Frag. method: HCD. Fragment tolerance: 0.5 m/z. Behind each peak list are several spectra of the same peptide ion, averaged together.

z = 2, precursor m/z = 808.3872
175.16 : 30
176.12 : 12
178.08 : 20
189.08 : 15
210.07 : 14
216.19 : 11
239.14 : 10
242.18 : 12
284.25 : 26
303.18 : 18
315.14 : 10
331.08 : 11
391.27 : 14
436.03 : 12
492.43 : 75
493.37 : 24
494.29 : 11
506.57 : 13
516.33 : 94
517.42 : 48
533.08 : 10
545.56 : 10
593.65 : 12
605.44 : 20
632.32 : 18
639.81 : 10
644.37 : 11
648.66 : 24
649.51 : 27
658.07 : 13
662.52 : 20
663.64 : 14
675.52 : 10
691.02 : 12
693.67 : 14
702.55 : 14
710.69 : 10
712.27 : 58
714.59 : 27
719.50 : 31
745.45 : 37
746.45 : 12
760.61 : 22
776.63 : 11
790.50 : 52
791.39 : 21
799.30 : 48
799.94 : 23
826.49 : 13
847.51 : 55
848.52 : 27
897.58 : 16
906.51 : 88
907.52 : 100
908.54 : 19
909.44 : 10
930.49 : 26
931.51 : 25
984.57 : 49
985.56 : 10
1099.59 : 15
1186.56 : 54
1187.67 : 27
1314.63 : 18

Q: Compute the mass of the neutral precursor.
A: Applying (m/z − 1.00728) × 2 yields 1614.760 Da.

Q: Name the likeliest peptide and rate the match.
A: STLQSDHGASLQSER
P(correct): 99%

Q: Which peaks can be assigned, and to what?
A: y1 (175.16) | b2 (189.08) | b3-H2O (284.25) | y3 (391.27) | b6 or y5 (632.32) | y12++ (658.07) | y13++ (714.59) | y6 (719.50) | y7 (790.50) | y7 isotope (791.39) | prec-H2O++ (799.30) | b8 (826.49) | y8 (847.51) | y8 isotope (848.52) | b9 (897.58) | y9 (984.57) | y9 isotope (985.56) | y10 (1099.59) | y11 (1186.56) | y11 isotope (1187.67) | y12 (1314.63)

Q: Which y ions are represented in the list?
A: y1, y3, y6, y7, y8, y9, y10, y11, y12 and y13.

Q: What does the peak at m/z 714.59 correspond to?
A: The ion y13++ accounts for m/z 714.59: the last 13 residues (LQSDHGASLQSER), charge 2+.

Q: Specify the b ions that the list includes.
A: b2, b8 and b9.